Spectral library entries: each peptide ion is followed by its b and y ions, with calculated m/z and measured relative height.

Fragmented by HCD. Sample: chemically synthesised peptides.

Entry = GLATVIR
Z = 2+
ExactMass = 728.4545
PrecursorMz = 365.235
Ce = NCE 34
(559.356 306) y(5)
(488.319 474) y(4)
(387.271 293) y(3)
(288.203 195) y(2)
(280.182 49) y(5)^2
(242.150 66) b(3)
(175.119 1000) y(1)
(171.113 61) b(2)
END

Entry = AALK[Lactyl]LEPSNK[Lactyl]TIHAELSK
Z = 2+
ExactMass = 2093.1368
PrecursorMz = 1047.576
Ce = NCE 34
(1638.870 341) y(14)
(1525.786 343) y(13)
(1396.743 1000) y(12)
(1299.690 121) y(11)
(698.875 97) y(12)^2
(684.367 439) y(6)
(569.366 189) b(5)
(476.271 112) y(4)
(456.282 406) b(4)
(347.229 118) y(3)
(256.166 144) b(3)
(234.145 132) y(2)
(147.113 107) y(1)
END

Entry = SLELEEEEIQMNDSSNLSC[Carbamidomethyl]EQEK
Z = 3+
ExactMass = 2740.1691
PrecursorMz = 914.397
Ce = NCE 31
(1669.679 68) y(14)
(1541.621 57) y(13)
(1410.580 84) y(12)
(1331.604 22) b(11)
(1296.537 212) y(11)
(1181.510 265) y(10)
(1094.478 377) y(9)
(1072.505 126) b(9)
(1007.446 277) y(8)
(959.420 190) b(8)
(893.403 415) y(7)
(835.343 62) y(14)^2
(830.378 284) b(7)
(780.319 1000) y(6)
(771.314 50) y(13)^2
(701.335 178) b(6)
(693.287 324) y(5)
(591.259 46) y(10)^2
(572.293 39) b(5)
(533.257 397) y(4)
(504.227 16) y(8)^2
(443.250 284) b(4)
(404.214 70) y(3)
(390.663 108) y(6)^2
(330.166 648) b(3)
(276.155 120) y(2)
(201.123 784) b(2)
(147.113 383) y(1)
END

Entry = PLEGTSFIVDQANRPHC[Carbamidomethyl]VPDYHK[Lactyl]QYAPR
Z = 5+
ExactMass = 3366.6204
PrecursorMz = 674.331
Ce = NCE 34
(1445.717 51) y(11)
(1346.649 856) y(10)
(1249.596 113) y(9)
(1134.569 214) y(8)
(1059.536 37) b(10)
(971.506 289) y(7)
(944.509 26) b(9)
(881.947 21) b(16)^2
(871.907 53) y(13)^2
(845.440 270) b(8)
(834.447 1000) y(6)
(732.356 545) b(7)
(723.362 72) y(11)^2
(673.828 764) y(10)^2
(634.331 609) y(5)
(625.302 51) y(9)^2
(585.288 287) b(6)
(567.788 993) y(8)^2
(506.272 314) y(4)
(498.256 151) b(5)
(486.257 396) y(7)^2
(417.727 43) y(6)^2
(397.208 124) b(4)
(343.209 188) y(3)
(340.187 307) b(3)
(272.172 276) y(2)
(211.144 335) b(2)
(175.119 179) y(1)
END